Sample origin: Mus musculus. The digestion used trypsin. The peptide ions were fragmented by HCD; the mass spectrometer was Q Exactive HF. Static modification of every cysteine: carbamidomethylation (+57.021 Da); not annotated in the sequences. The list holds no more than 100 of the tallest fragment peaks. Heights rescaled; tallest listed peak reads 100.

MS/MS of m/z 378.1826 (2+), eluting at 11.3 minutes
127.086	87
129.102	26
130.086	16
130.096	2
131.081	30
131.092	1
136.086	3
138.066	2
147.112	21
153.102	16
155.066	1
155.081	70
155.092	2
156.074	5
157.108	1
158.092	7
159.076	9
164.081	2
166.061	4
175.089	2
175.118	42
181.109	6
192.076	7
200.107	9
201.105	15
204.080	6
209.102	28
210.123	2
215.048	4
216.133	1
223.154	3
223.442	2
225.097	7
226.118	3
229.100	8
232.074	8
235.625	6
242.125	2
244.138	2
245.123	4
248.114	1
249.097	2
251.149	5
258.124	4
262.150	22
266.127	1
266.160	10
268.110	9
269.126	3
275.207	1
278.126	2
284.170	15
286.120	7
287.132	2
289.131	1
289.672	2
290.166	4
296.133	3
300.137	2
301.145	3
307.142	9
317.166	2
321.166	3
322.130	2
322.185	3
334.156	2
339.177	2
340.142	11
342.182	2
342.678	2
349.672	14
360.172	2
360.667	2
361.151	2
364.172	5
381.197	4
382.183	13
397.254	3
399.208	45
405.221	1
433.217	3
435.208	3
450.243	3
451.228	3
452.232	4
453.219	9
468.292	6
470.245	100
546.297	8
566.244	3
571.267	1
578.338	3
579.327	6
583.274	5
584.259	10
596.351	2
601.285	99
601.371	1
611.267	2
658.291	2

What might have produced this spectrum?
GPMAHSR, 99%

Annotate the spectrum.
m/z 127.09: a2
m/z 155.08: b2
m/z 157.11: y1-H2O
m/z 158.09: y1-NH3
m/z 175.12: y1
m/z 181.11: internal-AH-CO
m/z 201.11: internal-PM-CO
m/z 209.10: internal-AH
m/z 225.10: internal-HS
m/z 229.10: internal-PM
m/z 235.63: y4++
m/z 244.14: y2-H2O
m/z 245.12: y2-NH3
m/z 258.12: a3
m/z 262.15: y2
m/z 268.11: b3-H2O
m/z 278.13: internal-AHS-H2O
m/z 286.12: b3
m/z 296.13: internal-AHS
m/z 300.14: internal-PMA
m/z 301.15: y5++
m/z 340.14: internal-MAH
m/z 349.67: y6++
m/z 381.20: y3-H2O
m/z 382.18: y3-NH3
m/z 399.21: y3
m/z 452.23: y4-H2O
m/z 453.22: y4-NH3
m/z 470.25: y4
m/z 583.27: y5-H2O
m/z 584.26: y5-NH3
m/z 601.29: y5

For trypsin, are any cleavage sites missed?
No site was missed.

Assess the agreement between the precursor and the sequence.
Theoretical m/z = 378.1845, thus error = -5.0 ppm.